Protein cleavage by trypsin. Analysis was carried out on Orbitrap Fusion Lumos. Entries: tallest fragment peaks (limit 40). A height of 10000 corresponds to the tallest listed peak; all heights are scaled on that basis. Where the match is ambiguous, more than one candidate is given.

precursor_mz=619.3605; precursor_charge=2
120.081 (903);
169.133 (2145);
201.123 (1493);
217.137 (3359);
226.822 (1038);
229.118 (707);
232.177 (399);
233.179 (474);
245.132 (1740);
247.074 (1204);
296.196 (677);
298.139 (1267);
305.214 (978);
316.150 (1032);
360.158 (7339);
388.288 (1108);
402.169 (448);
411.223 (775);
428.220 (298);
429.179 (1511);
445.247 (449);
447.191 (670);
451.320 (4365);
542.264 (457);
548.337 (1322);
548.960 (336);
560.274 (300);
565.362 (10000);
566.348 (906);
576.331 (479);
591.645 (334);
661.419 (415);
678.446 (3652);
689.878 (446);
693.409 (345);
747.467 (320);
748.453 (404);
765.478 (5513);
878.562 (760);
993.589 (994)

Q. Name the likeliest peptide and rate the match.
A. LMDLSINK(tmtpro)
Probability: 0.99

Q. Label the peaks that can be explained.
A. 201.123 LS internal, 217.137 a2, 229.118 DL internal, 245.132 b2, 247.074 MD internal, 298.139 DLS-H2O internal, 305.214 cleaved tag, 316.150 DLS internal, 360.158 b3, 447.191 MDLS internal, 451.320 y1, 542.264 b5-H2O, 548.337 y2-NH3, 560.274 b5, 565.362 y2, 661.419 y3-NH3, 678.446 y3, 747.467 y4-H2O, 748.453 y4-NH3, 765.478 y4, 878.562 y5, 993.589 y6

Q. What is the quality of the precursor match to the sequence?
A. A theoretical m/z of 619.3609 puts the error at -0.6 ppm.

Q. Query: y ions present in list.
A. y1, y2, y3, y4, y5 and y6.

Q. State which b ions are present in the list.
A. b2, b3 and b5.